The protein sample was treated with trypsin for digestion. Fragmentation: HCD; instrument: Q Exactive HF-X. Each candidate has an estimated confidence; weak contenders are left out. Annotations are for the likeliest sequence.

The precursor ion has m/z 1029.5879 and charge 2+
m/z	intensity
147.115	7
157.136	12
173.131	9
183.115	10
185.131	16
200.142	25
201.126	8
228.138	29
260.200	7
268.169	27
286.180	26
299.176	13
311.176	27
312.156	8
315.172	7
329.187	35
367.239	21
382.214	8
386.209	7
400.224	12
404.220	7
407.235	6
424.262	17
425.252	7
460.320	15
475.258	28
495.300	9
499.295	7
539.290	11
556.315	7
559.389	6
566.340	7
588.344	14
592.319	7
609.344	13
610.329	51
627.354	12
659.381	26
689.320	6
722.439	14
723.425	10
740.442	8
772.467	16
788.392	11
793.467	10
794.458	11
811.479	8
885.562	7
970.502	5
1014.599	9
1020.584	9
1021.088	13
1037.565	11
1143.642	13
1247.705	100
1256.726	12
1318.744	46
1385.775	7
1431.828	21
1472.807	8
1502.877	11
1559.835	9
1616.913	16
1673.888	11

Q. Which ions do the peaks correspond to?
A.
ion	m/z
y1 +K	147.115
y2 +L	260.200
y4 +SI	460.320
y5 +V	559.389
y9	1037.565
y11 +PL	1247.705
y12 +A	1318.744
y13 +L	1431.828
y14 +A	1502.877
y15 +N	1616.913
b2 +QV	228.138
b3 +T	329.187
b5 +IN	556.315
b6 +A	627.354
b7 +L	740.442
b8 +A	811.479
b3-18	311.176
b3-17	312.156
b4-18	424.262
b5-17	539.290
b6-18	609.344
b6-17	610.329
b8-18	793.467
b8-17	794.458
a2	200.142
precursor-18^2	1020.584
precursor-17^2	1021.088
internal VT-28	173.131
internal VT-18	183.115
internal VT	201.126
internal PLG	268.169
internal INA	299.176
internal TINA	400.224
internal PLGEEY	689.320

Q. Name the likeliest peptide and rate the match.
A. QVTINALAPLGEEYVSILK
Probability: 90%
Apparently also in the isolation window: AITVNSSELEEIIALAQEK, 2+, precursor 1029.56. Ions: b2 185.131, b3 286.180, y3 404.220, y4 475.258, b5 499.295, y5 588.344, y6 659.381, y7 772.467, y9 1014.599, y10 1143.642, y11 1256.726, y12 1385.775, y13 1472.807, y14 1559.835, y15 1673.888